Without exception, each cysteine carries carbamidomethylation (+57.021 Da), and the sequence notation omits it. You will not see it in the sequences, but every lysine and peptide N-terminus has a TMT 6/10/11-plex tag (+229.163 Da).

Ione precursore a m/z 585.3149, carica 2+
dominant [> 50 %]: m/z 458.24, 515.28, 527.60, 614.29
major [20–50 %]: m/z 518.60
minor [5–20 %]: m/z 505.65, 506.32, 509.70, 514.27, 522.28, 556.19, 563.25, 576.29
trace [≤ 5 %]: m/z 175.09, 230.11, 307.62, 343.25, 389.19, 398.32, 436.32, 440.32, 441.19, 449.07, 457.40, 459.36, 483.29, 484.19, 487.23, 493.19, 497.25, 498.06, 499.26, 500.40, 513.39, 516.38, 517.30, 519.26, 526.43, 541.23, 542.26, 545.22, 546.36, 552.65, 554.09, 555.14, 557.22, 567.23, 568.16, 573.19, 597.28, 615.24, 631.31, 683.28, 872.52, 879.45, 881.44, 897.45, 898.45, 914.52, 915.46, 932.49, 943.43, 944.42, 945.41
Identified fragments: y1 = 175.09; y4-98 = 458.24; y4-98+i = 459.36; b2 = 499.26; b2+i = 500.40; y4 = 556.19; y4+i = 557.22; y5-98 = 573.19; prec-18^2 = 576.29; b3-17 = 597.28; b3 = 614.29; b3+i = 615.24; b4-98 = 683.28; b6-98 = 897.45; b6-98+i = 898.45
Call: LRDS[Phospho]ITR
Reliability: 0.80
Close rivals: LRDSIT[Phospho]R (0.20)
These differ only in where the modification sits.
Source protein: Phosphoinositide 3-kinase adapter protein 1 (PIK3AP1, Q6ZUJ8)
Residues: 653-659
Organism: Homo sapiens
Precursor neutral mass: 1168.615 Da

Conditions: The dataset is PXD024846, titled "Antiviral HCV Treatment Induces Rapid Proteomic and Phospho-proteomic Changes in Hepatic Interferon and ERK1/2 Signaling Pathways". The sample is from Homo sapiens. Recorded for this sample: material: liver biopsy; clinical group: chronic hepatitis C virus infection; treatment: before and after direct-acting antiviral therapy mixed in TMT plex. For these measurements the instrument was Orbitrap Fusion. MS2 resolution: low (0.5 m/z tolerance).